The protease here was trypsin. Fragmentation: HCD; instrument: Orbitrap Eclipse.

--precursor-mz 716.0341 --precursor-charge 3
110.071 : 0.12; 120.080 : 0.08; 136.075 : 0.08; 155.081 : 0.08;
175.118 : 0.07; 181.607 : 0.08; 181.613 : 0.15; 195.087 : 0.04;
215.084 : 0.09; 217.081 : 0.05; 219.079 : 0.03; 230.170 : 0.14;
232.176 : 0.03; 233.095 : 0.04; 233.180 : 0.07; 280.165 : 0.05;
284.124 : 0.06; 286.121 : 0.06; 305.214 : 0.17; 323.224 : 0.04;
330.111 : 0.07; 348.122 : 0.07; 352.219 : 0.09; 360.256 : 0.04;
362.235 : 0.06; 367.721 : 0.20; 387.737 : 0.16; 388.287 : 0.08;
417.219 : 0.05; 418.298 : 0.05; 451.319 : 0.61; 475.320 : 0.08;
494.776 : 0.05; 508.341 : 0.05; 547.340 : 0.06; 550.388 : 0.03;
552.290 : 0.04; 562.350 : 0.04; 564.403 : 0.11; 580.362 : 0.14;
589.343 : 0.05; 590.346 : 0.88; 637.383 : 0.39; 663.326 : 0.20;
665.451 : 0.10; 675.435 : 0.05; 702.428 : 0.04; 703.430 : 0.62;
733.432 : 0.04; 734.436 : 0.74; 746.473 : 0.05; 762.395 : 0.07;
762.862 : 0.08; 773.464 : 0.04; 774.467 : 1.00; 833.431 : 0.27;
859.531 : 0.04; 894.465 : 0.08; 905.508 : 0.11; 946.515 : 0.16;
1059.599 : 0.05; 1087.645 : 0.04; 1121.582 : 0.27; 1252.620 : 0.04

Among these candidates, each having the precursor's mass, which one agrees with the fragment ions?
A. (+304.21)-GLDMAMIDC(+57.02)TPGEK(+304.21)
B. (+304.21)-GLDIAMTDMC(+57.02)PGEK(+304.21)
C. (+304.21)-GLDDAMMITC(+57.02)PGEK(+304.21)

Answer: B ((+304.21)-GLDIAMTDMC(+57.02)PGEK(+304.21)). Matched ions (b and y): 8 for A, 14 for B and 10 for C.

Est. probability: 99%
Peak annotations: internal PG at 155.081, internal MT-18 at 215.084, internal TD at 217.081, internal MT at 233.095, internal PGE at 284.124, whole tag at 305.214, internal MTD-18 at 330.111, internal MTD at 348.122, b1 at 362.235, y4^2+ at 367.721, internal IAMT at 417.219, y1 at 451.319, b2 at 475.320, a3 at 562.350, y2 at 580.362, b3 at 590.346, y3 at 637.383, a4 at 675.435, b4 at 703.430, y4 at 734.436, a5 at 746.473, b5 at 774.467, y5 at 894.465, b6 at 905.508, b8 at 1121.582, b9 at 1252.620